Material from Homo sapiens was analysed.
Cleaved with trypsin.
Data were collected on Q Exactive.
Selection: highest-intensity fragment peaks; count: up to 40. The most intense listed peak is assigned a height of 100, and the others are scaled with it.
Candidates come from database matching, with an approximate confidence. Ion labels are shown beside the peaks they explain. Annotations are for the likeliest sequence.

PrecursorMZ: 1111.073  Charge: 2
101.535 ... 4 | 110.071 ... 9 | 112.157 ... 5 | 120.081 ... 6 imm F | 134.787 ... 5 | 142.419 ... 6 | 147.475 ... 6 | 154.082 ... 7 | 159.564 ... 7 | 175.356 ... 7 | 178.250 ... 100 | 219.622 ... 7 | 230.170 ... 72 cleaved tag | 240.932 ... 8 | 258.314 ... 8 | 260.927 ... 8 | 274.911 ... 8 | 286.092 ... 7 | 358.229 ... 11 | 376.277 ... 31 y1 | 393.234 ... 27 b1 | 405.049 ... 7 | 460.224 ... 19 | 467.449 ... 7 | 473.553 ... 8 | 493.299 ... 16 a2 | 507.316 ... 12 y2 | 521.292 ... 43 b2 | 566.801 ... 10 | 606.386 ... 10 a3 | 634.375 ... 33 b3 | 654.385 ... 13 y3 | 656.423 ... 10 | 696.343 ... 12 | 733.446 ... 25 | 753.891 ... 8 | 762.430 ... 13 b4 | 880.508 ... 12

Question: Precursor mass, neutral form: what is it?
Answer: The value is 2220.131 Da, the product of (m/z − 1.00728) and 2.

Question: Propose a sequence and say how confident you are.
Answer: [TMT6plex]-YQLQSQENFEAFMK[TMT6plex] (confident, 99%)

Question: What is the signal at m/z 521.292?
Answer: The peak at m/z 521.292 belongs to b2, i.e. the first 2 residues (YQ), charge 1+.

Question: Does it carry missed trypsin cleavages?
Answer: The peptide contains none.

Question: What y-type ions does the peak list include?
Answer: y1, y2 and y3.